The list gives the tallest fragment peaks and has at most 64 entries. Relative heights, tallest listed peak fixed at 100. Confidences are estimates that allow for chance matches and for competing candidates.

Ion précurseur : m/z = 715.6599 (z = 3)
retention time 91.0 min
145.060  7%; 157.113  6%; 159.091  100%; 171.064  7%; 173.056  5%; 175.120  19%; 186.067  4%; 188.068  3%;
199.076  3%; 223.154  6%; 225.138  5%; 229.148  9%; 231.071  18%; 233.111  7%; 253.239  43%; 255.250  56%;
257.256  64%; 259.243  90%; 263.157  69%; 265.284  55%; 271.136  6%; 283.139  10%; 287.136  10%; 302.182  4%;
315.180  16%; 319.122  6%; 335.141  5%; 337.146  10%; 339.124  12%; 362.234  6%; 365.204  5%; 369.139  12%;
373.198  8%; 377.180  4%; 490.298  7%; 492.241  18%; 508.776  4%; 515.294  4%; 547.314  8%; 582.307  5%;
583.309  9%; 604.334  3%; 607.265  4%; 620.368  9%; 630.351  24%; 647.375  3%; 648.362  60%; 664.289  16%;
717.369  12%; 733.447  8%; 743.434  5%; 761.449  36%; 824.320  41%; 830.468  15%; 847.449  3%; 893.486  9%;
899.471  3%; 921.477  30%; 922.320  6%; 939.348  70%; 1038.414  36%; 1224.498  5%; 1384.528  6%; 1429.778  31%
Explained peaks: y1 +R = 175.120, y4 +TES = 492.241, y5 +D = 607.265, y6 +G = 664.289, y7 +C(+57.02) = 824.320, y8 +D = 939.348, y9 +V = 1038.414, y10 +W = 1224.498, y11 +C(+57.02) = 1384.528, b1 +(+304.21)-G = 362.234, b2 +Q = 490.298, b3 +G = 547.314, b4 +T = 648.362, b5 +I = 761.449, b6 +C(+57.02) = 921.477, y8-NH3 = 922.320, b4-H2O = 630.351, b5-H2O = 743.434, a4 = 620.368, a5 = 733.447, a6 = 893.486, int GD-CO = 145.060, int GD = 173.056, int QGT = 287.136, imm. W = 159.091
Possible identities:
- (+304.21)-GQGTIC(+57.02)WVDC(+57.02)GDTESR (99%)
Monoisotopic mass: 2143.9587 Da; Precursor mass error: -0.4 ppm; Matched intensity: 46%; Order taken from the database: T13-S15

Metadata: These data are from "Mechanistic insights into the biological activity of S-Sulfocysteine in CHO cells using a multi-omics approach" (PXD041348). Organism of origin: Cricetulus griseus. Digestion: trypsin. Instrument = timsTOF Pro.